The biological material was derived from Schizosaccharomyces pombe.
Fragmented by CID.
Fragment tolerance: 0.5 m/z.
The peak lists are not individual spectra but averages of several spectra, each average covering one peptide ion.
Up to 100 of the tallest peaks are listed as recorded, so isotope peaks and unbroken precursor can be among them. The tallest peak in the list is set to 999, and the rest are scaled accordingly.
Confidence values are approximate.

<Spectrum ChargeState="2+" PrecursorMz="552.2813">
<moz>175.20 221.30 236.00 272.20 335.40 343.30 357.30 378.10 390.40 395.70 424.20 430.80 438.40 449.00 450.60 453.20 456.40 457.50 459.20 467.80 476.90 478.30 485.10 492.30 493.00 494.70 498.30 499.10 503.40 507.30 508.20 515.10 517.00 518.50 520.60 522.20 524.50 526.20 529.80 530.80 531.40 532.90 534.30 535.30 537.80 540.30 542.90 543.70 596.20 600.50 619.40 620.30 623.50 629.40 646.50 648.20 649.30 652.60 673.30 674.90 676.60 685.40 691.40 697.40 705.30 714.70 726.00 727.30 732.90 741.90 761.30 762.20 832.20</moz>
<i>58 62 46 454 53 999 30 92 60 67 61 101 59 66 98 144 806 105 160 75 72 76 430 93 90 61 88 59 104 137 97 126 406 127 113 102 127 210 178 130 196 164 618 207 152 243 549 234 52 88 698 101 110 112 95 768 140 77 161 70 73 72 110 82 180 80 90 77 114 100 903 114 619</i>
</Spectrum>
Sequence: C(pyrocam)LDLYLAPR
Estimated confidence: 99%
Calculated mass: 1102.5481 Da | Cleavages seen: 6 of 8 | From protein: Ribosome biogenesis protein erb1 (erb1, O74399) | Location: 337-345 | Residues whose order the peaks leave open: C1-L2, D3-L4
Fragment annotation: 343.30 is y3; 761.30 is b6; 456.40 is y4; 648.20 is b5; 619.40 is y5; 832.20 is b7; 542.90 is precursor-H2O++; 272.20 is y2; 485.10 is b4; 649.30 is b5 isotope; 762.20 is b6 isotope; 457.50 is y4 isotope; 620.30 is y5 isotope; 424.20 is y7++; 175.20 is y1